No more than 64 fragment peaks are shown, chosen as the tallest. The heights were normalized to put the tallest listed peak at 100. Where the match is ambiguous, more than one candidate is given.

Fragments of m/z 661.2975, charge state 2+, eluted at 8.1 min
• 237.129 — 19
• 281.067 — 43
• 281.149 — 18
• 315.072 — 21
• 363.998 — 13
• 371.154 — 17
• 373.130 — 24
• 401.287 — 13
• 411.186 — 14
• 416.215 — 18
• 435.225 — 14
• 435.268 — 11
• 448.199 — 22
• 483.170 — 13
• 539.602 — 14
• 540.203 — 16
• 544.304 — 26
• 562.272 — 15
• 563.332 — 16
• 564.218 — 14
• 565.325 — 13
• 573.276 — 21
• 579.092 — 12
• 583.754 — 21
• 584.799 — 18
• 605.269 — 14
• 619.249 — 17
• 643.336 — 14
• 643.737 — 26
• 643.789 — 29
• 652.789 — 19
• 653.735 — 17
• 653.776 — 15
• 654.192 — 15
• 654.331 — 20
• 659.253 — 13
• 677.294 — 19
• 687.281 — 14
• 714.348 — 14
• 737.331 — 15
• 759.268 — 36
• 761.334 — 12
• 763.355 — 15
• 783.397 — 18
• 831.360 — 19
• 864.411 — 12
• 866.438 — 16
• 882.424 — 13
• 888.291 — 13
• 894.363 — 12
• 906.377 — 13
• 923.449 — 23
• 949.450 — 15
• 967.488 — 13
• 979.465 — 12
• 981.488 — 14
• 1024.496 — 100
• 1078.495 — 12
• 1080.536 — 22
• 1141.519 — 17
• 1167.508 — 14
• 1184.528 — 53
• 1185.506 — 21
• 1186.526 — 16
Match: HC[Carbamidomethyl]GTTSDQFLR
Reliability: 99%
Formula: C54H84N18O19S
Theoretical neutral mass: 1320.5881 Da
Precursor mass error: -5.8 ppm
Share of listed intensity explained: 26%
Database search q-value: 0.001
Measured neutral mass: 1320.580 Da
Residues whose order the peaks leave open: T5-D7, F9-R11
Explained peaks: y(9) at 1024.496, y(10) at 1184.528, b(7) at 759.268, y(10)-18^2 at 583.754, parent-17^2 at 652.789, y(7) at 866.438, y(4) at 563.332, y(8)-18 at 949.450, y(10)-17 at 1167.508, y(8) at 967.488, y(3) at 435.268

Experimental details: Sample details: organism: Macaca fascicularis; material: sperm. Protease for the digest: trypsin. Spectra were acquired on timsTOF Pro.